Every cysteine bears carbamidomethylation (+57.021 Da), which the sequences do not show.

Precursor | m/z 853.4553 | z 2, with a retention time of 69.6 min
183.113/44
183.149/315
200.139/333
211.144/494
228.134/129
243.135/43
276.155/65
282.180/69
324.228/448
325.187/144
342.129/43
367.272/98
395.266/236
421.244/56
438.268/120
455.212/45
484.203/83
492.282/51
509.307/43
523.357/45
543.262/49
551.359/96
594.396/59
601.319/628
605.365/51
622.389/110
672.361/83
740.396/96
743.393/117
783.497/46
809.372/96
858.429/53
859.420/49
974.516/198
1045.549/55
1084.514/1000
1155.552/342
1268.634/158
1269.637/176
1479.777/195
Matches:
#1 NLPLLAPEDAAPLDEK: confident, 99%
Molecular formula: C76H124N18O26
Error: +1.5 ppm
Explained intensity: 83%
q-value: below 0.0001
Protein match: cysteine--tRNA ligase (SMACR_03362, A0A8S8ZV43)
Residues: 164-179
Organism: Sordaria macrospora
Measured neutral mass: 1704.896 Da
Order not shown by the fragments: N1-L2, P7-D9, P12-D14, E15-K16
Peaks accounted for: 1084.514 -> y10, 601.319 -> y5, 211.144 -> int LP, 324.228 -> int LPL, 1155.552 -> y11, 200.139 -> a2, 183.149 -> int LP-CO, 395.266 -> int PLLA, 1269.637 -> y12 M+1, 1268.634 -> y12, 325.187 -> b3, 228.134 -> b2, 438.268 -> b4, 743.393 -> y7, 622.389 -> b6, 551.359 -> b5, 672.361 -> y6, 484.203 -> int PEDAA, 282.180 -> int LAP, 276.155 -> y2, 594.396 -> a6, 421.244 -> b4-NH3, 605.365 -> b6-NH3, 523.357 -> a5, 455.212 -> int PLDE, 342.129 -> int PED

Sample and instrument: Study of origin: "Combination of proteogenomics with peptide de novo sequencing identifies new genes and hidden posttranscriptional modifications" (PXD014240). Sample from Sordaria macrospora. Conditions of this sample: strain: R19027 (wild type); genotype: wild type; genome: PRJNA391581; material: mycelium; time: 7 days; medium: BMM liquid medium; method: trypsin digestion, pH 8. enzyme=trypsin.